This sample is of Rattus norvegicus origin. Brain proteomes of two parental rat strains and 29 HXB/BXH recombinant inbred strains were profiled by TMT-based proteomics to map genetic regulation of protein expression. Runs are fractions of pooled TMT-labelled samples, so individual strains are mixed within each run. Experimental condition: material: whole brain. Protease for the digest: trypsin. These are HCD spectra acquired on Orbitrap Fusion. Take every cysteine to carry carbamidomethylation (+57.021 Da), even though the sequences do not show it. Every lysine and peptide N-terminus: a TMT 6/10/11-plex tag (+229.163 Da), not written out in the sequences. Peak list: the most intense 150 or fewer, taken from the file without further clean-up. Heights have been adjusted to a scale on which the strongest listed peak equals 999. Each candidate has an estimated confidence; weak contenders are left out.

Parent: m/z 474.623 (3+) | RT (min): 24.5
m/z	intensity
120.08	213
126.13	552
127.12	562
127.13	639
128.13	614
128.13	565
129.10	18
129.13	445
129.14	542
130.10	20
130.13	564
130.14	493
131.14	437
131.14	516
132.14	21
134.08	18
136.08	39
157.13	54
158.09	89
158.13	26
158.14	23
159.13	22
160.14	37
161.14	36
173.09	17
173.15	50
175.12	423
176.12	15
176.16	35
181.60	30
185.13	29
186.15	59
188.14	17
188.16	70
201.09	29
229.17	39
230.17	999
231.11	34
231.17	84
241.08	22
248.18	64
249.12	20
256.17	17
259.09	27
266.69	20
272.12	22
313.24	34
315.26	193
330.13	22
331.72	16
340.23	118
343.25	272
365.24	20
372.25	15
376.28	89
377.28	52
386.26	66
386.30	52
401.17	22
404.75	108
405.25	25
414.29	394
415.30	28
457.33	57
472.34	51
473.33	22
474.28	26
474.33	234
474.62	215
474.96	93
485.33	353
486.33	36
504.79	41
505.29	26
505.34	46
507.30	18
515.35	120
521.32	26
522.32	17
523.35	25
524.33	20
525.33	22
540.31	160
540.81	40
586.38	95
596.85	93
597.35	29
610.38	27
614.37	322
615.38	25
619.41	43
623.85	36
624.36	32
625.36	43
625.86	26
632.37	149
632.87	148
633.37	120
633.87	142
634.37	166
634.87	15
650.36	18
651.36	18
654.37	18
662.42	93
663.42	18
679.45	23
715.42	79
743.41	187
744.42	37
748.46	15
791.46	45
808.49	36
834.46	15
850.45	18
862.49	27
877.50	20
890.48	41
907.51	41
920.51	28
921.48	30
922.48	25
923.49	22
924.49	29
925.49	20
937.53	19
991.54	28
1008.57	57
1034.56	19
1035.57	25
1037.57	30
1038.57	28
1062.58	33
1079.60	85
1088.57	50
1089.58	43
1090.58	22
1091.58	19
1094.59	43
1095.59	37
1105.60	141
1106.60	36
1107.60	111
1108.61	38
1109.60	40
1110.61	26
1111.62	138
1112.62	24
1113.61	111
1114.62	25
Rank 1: LAAEEFKR (0.99)
PTMs: only the fixed ones; Calculated mass: 1420.8444 Da; Matched intensity: 75%; Bonds covered: 7 of 7; Protein's organism: Rattus norvegicus; Residues the ladder does not order: none
Interpreted peaks:
- 120.08: Imm-F
- 126.13: tag reporter
- 127.12: tag reporter
- 127.13: tag reporter
- 128.13: tag reporter
- 128.13: tag reporter
- 129.13: tag reporter
- 129.14: tag reporter
- 130.13: tag reporter
- 130.14: tag reporter
- 131.14: tag reporter
- 131.14: tag reporter
- 132.14: tag reporter M+1
- 158.09: y1-17
- 173.09: internal AE-28
- 175.12: y1
- 176.12: y1 M+1
- 201.09: internal AE
- 230.17: tag ion
- 231.17: tag ion M+1
- 241.08: internal EE-18
- 259.09: internal EE
- 266.69: y2^2
- 272.12: internal AAE
- 315.26: a1
- 330.13: internal AEE
- 331.72: y3-17^2
- 340.23: y3^2
- 343.25: b1
- 386.30: a2
- 401.17: internal AAEE
- 404.75: y4^2
- 405.25: y4^2 M+1
- 414.29: b2
- 415.30: b2 M+1
- 457.33: a3
- 474.62: parent^3
- 474.96: parent^3 M+1
- 485.33: b3
- 486.33: b3 M+1
- 504.79: y6^2
- 505.29: y6^2 M+1
- 505.34: internal FK
- 515.35: y2-17
- 540.31: y7^2
- 540.81: y7^2 M+1
- 586.38: a4
- 614.37: b4
- 615.38: b4 M+1
- 662.42: y3-17
- 663.42: y3-17 M+1
- 679.45: y3
- 715.42: a5
- 743.41: b5
- 744.42: b5 M+1
- 791.46: y4-17
- 808.49: y4
- 862.49: a6
- 890.48: b6
- 920.51: y5-17
- 937.53: y5
- 991.54: y6-17
- 1008.57: y6
- 1062.58: y7-17
- 1079.60: y7